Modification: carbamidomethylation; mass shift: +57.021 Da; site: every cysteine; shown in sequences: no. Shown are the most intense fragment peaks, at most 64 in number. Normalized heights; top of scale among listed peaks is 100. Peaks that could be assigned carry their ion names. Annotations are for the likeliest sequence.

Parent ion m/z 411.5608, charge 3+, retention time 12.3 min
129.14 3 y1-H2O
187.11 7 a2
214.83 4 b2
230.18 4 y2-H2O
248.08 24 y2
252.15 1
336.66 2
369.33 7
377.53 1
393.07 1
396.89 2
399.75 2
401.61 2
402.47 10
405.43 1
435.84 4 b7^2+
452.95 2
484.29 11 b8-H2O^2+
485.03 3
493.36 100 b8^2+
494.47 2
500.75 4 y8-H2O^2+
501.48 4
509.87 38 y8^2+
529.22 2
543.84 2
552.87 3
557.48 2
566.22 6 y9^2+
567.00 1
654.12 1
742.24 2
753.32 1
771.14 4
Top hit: TLNHLYKDTK
Probability correct: 0.99
PTMs: none
Calculated monoisotopic mass: 1231.6561 Da
Share of listed intensity explained: 79%
Bonds covered: 4 of 9
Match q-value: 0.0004
Protein's organism: Trichococcus patagoniensis
Observed mass: 1231.661 Da
Residues the ladder does not order: N3-K7, T9-K10

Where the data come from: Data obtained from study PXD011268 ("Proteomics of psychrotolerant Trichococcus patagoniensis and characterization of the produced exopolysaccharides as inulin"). The sample material stems from Trichococcus patagoniensis. The sample: strain: DSM 18806T; material: cells; treatment: growth at 0 °C; extract: French press lysate, in-gel tryptic digest; fraction: gel slice b. The proteins had been digested by trypsin. MS instrument: LTQ Orbitrap | fragmentation: CID. Fragments were measured at unit resolution, so match them within 0.5 m/z.